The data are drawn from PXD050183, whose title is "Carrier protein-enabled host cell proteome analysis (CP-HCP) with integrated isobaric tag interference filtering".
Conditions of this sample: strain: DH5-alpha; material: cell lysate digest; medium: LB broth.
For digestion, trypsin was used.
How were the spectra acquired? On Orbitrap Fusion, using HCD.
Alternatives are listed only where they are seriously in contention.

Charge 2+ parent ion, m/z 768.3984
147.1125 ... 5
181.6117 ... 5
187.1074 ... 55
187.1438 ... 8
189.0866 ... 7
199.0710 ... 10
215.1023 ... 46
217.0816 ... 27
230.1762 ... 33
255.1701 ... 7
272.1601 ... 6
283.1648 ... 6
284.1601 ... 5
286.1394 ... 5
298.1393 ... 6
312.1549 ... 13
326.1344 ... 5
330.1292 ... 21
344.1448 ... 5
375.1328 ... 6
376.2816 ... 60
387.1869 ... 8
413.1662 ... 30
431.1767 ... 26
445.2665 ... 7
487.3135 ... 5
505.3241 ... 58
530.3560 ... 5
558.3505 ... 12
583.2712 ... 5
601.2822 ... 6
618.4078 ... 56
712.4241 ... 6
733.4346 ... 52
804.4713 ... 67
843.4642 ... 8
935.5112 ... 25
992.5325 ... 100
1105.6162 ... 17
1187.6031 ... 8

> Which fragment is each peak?
y7 (992.5325) | y5 (804.4713) | y1 (376.2816) | y2 (505.3241) | y3 (618.4078) | a2 (187.1074) | y4 (733.4346) | b2 (215.1023) | b4-H2O (413.1662) | internal-DT (217.0816) | b4 (431.1767) | y6 (935.5112) | b3 (330.1292) | y8 (1105.6162) | internal-DT-H2O (199.0710) | internal-DTLG (387.1869) | internal-DT-CO (189.0866) | internal-GMAD (375.1328) | b6 (601.2822) | internal-TLG (272.1601) | b6-H2O (583.2712) | y2-H2O (487.3135)

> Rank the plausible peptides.
  DVDTLGMADIEK(+229.16): very high

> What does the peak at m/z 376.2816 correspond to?
m/z 376.2816 is due to y1, that is, the last residue (K), charge 1+.